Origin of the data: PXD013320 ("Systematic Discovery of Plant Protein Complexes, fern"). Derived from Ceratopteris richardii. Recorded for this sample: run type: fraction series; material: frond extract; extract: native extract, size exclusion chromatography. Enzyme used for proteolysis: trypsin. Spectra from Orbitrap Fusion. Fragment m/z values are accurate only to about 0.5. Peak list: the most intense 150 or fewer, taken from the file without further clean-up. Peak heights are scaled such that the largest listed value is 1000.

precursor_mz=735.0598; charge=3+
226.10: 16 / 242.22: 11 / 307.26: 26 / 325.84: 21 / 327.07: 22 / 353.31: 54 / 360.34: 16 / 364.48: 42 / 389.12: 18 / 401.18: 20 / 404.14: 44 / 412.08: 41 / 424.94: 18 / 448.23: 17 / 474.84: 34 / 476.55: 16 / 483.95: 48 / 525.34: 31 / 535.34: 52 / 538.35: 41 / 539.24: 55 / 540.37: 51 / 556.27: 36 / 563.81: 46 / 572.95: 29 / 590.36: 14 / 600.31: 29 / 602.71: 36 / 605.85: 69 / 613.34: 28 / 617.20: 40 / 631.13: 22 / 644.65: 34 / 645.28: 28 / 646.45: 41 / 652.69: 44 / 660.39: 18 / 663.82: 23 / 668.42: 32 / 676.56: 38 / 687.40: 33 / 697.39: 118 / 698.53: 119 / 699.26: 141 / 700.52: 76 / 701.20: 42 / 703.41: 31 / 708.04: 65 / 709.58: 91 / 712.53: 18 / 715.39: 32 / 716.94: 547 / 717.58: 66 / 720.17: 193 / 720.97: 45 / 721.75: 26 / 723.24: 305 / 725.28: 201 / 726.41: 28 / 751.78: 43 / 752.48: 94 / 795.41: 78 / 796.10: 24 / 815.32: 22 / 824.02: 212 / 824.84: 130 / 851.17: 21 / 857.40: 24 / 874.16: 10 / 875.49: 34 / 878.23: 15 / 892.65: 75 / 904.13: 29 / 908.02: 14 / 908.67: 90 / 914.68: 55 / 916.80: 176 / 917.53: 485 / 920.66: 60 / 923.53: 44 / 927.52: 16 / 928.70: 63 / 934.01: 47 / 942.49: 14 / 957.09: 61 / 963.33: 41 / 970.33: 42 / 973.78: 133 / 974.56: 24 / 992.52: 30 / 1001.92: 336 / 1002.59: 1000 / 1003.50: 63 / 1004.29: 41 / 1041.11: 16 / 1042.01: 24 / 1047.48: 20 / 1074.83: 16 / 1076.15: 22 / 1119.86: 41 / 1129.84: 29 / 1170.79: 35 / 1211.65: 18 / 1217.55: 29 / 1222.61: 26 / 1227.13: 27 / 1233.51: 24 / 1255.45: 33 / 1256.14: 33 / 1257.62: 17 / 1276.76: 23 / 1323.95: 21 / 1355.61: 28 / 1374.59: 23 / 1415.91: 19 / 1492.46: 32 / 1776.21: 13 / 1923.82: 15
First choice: AQGLSVGSSLVEEDKLELATR as its M+1 isotope
How sure: very likely, 90%
Modified residues: none
Formula: C93H160N26O35
Matched intensity: 16%
Precursor neutral mass: 2202.158 Da (M+1 peak)
Order not fixed by the main ion series: A1-Q2, S5-V6, S8-E13, D14-R21
Peak labels:
795.41 → y14^2+
824.02 → y15^2+
916.80 → y17^2+
973.78 → y18^2+
1001.92 → y19^2+
556.27 → b6
613.34 → b7
1257.62 → b13
699.26 → y12-H2O^2+
539.24 → b6-NH3